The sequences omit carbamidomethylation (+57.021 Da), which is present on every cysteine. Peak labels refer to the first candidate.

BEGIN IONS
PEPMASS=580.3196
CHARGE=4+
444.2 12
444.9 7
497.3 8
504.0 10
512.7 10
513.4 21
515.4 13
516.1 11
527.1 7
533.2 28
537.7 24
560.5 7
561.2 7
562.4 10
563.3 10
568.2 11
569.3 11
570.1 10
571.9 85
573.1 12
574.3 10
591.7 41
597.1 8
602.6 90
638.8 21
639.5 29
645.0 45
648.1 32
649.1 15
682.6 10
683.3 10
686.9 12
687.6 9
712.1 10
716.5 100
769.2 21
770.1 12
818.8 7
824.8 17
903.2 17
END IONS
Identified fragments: y8++ (527.1) | y9++ (591.7) | y10++ (648.1) | y11++ (712.1) | y12++ (769.2) | y13++ (818.8) | y16+++ (645.0) | y18+++ (716.5) | b5+ (515.4) | b10++ (512.7) | b5-H2O+ (497.3) | b10-H2O++ (504.0) | b11-H2O++ (560.5) | b7+ or b13++ (683.3)
Suggested sequence: TATIQPAVNQIEVHPFLQRR (confidence 0.99)
Modifications: none | Chemical formula: C103H168N32O29 | Monoisotopic mass: 2317.2655 Da | Backbone bonds with an ion: 9 of 19 | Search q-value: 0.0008 | Taxon: Chlamydomonas reinhardtii | Order not shown by the fragments: T1-A2, T3-I4, P6-A7, V13-R20

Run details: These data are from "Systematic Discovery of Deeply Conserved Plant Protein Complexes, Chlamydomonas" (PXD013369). Taxon: Chlamydomonas reinhardtii. Recorded for this sample: run type: fraction series; strain: UTEX 2337 (cell wall-less); material: whole cells; extract: nuclear extract (CelLytic PN kit); method: size exclusion fractionation (BioSep-SEC-s4000), Orbitrap Fusion; fraction: 34. The proteins underwent trypsin digestion. Low-resolution MS/MS; allow 0.5 m/z on fragment masses.